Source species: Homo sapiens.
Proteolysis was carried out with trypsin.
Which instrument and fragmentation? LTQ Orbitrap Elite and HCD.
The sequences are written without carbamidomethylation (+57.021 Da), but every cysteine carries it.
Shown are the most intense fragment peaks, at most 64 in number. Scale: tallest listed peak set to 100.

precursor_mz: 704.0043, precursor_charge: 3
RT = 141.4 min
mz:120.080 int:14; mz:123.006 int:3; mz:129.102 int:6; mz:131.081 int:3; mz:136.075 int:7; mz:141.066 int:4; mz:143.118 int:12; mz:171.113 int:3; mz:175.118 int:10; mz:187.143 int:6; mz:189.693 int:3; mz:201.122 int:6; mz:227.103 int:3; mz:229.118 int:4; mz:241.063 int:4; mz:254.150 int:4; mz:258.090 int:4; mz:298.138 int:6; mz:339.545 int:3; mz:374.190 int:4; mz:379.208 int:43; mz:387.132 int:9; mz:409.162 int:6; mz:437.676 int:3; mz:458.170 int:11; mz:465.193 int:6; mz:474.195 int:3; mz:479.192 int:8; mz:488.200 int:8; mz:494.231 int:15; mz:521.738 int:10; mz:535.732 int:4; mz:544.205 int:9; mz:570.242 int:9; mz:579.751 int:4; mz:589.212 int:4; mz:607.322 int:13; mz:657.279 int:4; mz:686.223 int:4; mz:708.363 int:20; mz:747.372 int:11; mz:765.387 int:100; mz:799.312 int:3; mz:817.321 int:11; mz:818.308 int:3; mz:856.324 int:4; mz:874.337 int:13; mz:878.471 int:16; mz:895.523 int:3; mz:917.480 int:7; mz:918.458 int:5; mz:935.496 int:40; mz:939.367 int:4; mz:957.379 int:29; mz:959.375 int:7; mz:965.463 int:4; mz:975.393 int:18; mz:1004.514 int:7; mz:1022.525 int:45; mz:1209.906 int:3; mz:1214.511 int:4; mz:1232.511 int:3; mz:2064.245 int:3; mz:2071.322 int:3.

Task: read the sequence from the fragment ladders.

At charge 3+, a precursor m/z of 704.0043 gives a neutral mass of 2108.991 Da.

y series, reading in from the C-terminus, initial value water plus a proton (19.018):
y1 175.118: +156.100 = R
y3 379.208: +204.090 = perhaps F + G (order unknown)
y4 494.231: +115.023 = D
y5 607.322: +113.091 = L/I
y6 708.363: +101.041 = T
y7 765.387: +57.024 = G
y8 878.471: +113.084 = L/I
y9 935.496: +57.025 = G
y10 1022.525: +87.029 = S
Delta (MH+ - last y): 1087.47 = a gap (residues unknown)

With a proton (1.007) as the starting point, the b ladder from the N-terminus reads:
b2 258.090: +257.083 = perhaps C(+57.02) + P, or E + Q (order unknown)
b3 387.132: +129.042 = E
b4 458.170: +71.038 = A
b5 589.212: +131.042 = M
b7 817.321: +228.109 = perhaps D + L/I, or E + V, or M + P (order unknown)
b8 874.337: +57.016 = G
b9 975.393: +101.056 = T

The complement of y 1022.525 lies 113.09 from b 975.393: L/I

These singly charged ions give only part of the sequence: [gap 257.083]EAM[gap 228.109]GTLSGLGTLD[gap 204.090]R. I and L are not distinguished.

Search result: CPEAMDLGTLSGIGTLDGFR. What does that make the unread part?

The gap of 257.083 is C(+57.02)P, calculated 257.083.
The gap of 228.109 is DL, calculated 228.111.
The gap of 204.090 is GF, calculated 204.090.
The whole peptide comes to 2108.987 Da, against 2108.991 measured.

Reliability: very strong, 98%
Fragment ions: 175.118 y1; 379.208 y3; 494.231 y4; 607.322 y5; 708.363 y6; 765.387 y7; 878.471 y8; 935.496 y9; 1022.525 y10; 258.090 b2; 387.132 b3; 458.170 b4; 589.212 b5; 817.321 b7; 874.337 b8; 975.393 b9; 747.372 y7-H2O; 374.190 y7-H2O 2+; 917.480 y9-H2O; 918.458 y9-NH3; 1004.514 y10-H2O; 686.223 b6-H2O; 799.312 b7-H2O; 856.324 b8-H2O; 957.379 b9-H2O; 1214.511 b12-H2O; 143.118 int LG-CO; 171.113 int LG; 201.122 int LS; 227.103 int PE; 229.118 int DL; 298.138 int PEA; 544.205 int PEAMD; 120.080 imm. F